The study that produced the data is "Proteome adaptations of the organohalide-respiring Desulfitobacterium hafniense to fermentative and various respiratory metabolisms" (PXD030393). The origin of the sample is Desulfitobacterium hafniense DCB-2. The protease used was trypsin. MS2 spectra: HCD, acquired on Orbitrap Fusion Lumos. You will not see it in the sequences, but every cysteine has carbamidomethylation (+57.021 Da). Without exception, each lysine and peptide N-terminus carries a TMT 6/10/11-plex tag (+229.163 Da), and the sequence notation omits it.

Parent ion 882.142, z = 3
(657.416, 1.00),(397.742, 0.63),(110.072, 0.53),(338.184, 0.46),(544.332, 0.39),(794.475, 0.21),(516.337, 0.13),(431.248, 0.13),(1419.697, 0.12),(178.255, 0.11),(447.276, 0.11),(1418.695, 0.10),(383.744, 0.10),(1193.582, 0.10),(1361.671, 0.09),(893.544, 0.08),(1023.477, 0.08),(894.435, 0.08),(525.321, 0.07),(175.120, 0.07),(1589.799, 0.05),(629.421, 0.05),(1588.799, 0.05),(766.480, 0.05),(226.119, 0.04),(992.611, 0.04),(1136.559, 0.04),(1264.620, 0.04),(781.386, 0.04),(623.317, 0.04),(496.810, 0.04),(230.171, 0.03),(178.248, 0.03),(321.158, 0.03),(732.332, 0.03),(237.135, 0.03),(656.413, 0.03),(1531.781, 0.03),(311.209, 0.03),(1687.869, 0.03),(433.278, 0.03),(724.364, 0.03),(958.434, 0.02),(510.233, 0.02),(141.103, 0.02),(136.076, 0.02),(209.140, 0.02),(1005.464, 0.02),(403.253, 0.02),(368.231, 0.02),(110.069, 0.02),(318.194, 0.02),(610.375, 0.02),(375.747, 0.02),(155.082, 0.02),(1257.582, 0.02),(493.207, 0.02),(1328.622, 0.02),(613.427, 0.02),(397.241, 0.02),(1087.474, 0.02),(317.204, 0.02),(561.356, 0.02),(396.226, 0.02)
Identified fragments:
175.12 → y1
338.18 → y2
510.23 → y4
623.32 → y5
724.36 → y6
958.43 → y8
1087.47 → y9
1257.58 → y11
1328.62 → y12
317.20 → b1
431.25 → b2
544.33 → b3
657.42 → b4
794.48 → b5
397.74 → b5++
893.54 → b6
447.28 → b6++
992.61 → b7
496.81 → b7++
525.32 → b8++
610.38 → b10++
321.16 → y2-NH3
493.21 → y4-NH3
894.44 → y8-CH4SO
1023.48 → y9-CH4SO
1136.56 → y10-CH4SO
1193.58 → y11-CH4SO
1264.62 → y12-CH4SO
1361.67 → y13-CH4SO
1418.70 → y14-CH4SO
1531.78 → y15-CH4SO
1588.80 → y16-CH4SO
1687.87 → y17-CH4SO
403.25 → a2
516.34 → a3
629.42 → a4
766.48 → a5
155.08 → int GP
209.14 → int HV-CO
226.12 → int GPA
237.14 → int HV
110.07 → immonium H
136.08 → immonium Y
230.17 → intact tag
1419.70 → y14-CH4SO 13C
1589.80 → y16-CH4SO 13C
Putative peptide: SNILHVVGLGPAGLESM[+15.9949]TLGDYR
Est. probability: 0.99
Mods: oxidation on M17; Elemental formula: C113[13C]4H191N30[15N]O36S; Calculated mass: 2643.3893 Da; Backbone bonds with an ion: 18 of 22; From protein: MazG family protein (Dhaf_0134, B8FZC0); Protein's organism: Desulfitobacterium hafniense; Observed mass: 2643.404 Da; Order not fixed by the main ion series: L9-G10, G13-L14, S16-M17, G20-D21